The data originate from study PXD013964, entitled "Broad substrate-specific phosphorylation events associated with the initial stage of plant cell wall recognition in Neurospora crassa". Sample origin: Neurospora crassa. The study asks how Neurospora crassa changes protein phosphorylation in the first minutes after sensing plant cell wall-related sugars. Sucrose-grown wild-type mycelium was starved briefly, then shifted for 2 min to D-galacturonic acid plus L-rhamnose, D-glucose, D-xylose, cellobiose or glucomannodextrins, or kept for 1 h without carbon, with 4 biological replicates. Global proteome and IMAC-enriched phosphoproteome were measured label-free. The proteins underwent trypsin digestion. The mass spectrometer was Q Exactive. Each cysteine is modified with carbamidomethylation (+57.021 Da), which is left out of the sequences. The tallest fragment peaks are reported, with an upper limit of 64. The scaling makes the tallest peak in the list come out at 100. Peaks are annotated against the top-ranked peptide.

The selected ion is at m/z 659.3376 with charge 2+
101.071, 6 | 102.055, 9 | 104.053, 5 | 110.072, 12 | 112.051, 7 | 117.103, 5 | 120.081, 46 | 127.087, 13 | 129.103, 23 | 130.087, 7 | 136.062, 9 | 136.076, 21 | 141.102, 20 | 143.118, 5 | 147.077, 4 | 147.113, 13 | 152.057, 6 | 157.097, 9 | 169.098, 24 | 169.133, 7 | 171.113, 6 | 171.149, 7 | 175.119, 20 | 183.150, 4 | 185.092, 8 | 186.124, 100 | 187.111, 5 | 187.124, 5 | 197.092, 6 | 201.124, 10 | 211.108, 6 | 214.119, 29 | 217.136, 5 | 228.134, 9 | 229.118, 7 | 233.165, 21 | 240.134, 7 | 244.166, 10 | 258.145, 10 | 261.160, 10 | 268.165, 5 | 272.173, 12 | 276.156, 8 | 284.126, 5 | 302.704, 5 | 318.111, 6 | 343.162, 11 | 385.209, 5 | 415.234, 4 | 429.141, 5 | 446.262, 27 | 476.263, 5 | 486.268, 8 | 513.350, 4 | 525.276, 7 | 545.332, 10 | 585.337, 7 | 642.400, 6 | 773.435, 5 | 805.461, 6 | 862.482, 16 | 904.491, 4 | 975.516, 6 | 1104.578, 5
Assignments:
102.055  imm(E)
104.053  imm(M)
129.103  y1-H2O
130.087  y1-NH3
147.113  y1
186.124  a2
197.092  b2-NH3
214.119  b2
258.145  y2-H2O
276.156  y2
318.111  int AMD
343.162  b3
385.209  int DLVG
446.262  y4
545.332  y5
773.435  y7
904.491  y8
975.516  y9
Call: NVEAMDLVGIEK [high]
Calculated monoisotopic mass: 1316.6646 Da
Precursor mass error: -3.0 ppm
Matched intensity: 39%
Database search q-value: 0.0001
Neutral mass: 1316.661 Da
Residues whose order the peaks leave open: N1-V2, D6-L7, G9-I10